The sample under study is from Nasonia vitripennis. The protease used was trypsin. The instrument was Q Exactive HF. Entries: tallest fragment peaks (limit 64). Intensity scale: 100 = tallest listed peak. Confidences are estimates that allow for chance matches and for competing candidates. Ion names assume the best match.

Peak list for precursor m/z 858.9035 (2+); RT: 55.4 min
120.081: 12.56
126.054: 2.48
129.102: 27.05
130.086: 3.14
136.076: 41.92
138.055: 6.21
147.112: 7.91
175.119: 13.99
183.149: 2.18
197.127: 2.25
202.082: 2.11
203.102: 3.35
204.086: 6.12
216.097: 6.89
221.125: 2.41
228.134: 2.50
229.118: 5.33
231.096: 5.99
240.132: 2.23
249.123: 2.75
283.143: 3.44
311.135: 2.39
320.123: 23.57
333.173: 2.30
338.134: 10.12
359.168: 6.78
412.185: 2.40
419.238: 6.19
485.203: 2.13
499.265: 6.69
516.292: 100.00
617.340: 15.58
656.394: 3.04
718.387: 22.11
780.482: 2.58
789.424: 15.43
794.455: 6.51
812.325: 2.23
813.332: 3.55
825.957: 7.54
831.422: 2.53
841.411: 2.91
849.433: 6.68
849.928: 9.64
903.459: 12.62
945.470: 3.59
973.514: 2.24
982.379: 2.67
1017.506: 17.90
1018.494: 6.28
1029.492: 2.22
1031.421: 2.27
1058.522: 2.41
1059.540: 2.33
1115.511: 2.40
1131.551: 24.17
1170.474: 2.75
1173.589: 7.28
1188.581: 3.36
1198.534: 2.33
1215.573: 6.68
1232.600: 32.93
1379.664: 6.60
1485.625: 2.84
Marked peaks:
y4: 516.292
imm. Y: 136.076
y11: 1232.600
y10: 1131.551
b3-18: 320.123
y6: 718.387
y9: 1017.506
y5: 617.340
y7: 789.424
y1: 175.119
y8: 903.459
imm. F: 120.081
b3: 338.134
internal TN: 216.097
y4-17: 499.265
y11-17: 1215.573
y12: 1379.664
y3: 419.238
internal TT: 203.102
internal FT: 249.123
b9-17: 982.379
internal YFT: 412.185
b4: 485.203
Peptide: SSYFTNNNATTPPFR (secure, 99%)
Elemental formula: C76H109N21O25
Explained intensity: 68%
Protein match: E3 SUMO-protein ligase RanBP2 (100120774, A0A7M7H287)
Stretches of unproven order: S1-Y3, P13-F14